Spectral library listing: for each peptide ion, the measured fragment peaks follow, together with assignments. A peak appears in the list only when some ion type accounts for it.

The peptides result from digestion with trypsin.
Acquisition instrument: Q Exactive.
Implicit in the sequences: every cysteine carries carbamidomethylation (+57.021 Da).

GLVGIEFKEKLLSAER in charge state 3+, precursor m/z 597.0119
• 1073.639	0.09 [y9]
• 945.540	0.11 [y8]
• 816.492	0.12 [y7]
• 809.964	0.41 [y14^2+]
• 760.428	0.80 [y13^2+]
• 751.414	0.06 [y13-H2O^2+]
• 732.408	0.12 [y12^2+ M+1]
• 731.913	0.08 [y12^2+]
• 688.398	0.23 [y6]
• 675.372	0.28 [y11^2+]
• 666.371	0.23 [y11-H2O^2+]
• 610.854	0.26 [y10^2+]
• 575.316	0.33 [y5]
• 540.308	0.07 [y14^3+]
• 462.234	0.25 [y4]
• 327.203	0.09 [b4]
• 300.157	0.06 [internal-GIE]
• 276.169	0.07 [internal-FK]
• 243.134	0.07 [internal-IE]
• 215.138	0.05 [internal-IE-CO]
• 201.123	0.11 [internal-LS]
• 183.112	0.07 [internal-LS-H2O]
• 175.119	0.43 [y1]
• 173.128	0.20 [internal-LS-CO]
• 171.113	0.69 [b2]
• 158.092	0.08 [y1-NH3]
• 143.118	1.00 [a2]
How sure: 99%

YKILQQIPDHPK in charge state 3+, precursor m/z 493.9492
• 774.449	0.22 [b6]
• 757.427	0.06 [b6-NH3]
• 646.393	0.08 [b5]
• 629.366	0.06 [b5-NH3]
• 593.304	1.00 [y5]
• 381.225	0.13 [y3]
• 350.146	0.43 [internal-PDH]
• 323.701	0.07 [b5^2+]
• 297.157	0.18 [y5^2+]
• 292.166	0.07 [b2]
• 244.166	0.28 [y2]
• 226.155	0.07 [y2-H2O]
• 147.113	0.36 [y1]
• 136.076	0.33 [imm Y]
• 130.087	0.17 [y1-NH3]
• 129.103	0.75 [y1-H2O]
• 110.072	0.60 [imm H]
How sure: 99%

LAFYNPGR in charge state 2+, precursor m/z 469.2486
• 824.401	0.05 [y7]
• 753.369	0.11 [y6]
• 606.297	0.10 [y5]
• 443.235	0.11 [y4]
• 426.212	0.01 [y4-NH3]
• 329.194	0.07 [y3]
• 312.166	0.03 [y3-NH3]
• 311.140	0.01 [internal-FY]
• 283.146	0.06 [internal-FY-CO]
• 219.114	0.01 [internal-AF]
• 191.118	0.03 [internal-AF-CO]
• 185.129	0.12 [b2]
• 175.119	0.13 [y1]
• 157.134	0.20 [a2]
• 136.076	0.20 [imm Y]
• 120.081	0.41 [imm F]
• 112.087	0.01 [imm R-NH3]
• 87.056	0.03 [imm N]
• 86.097	1.00 [imm L/I]
• 70.066	0.12 [imm P]
How sure: 99%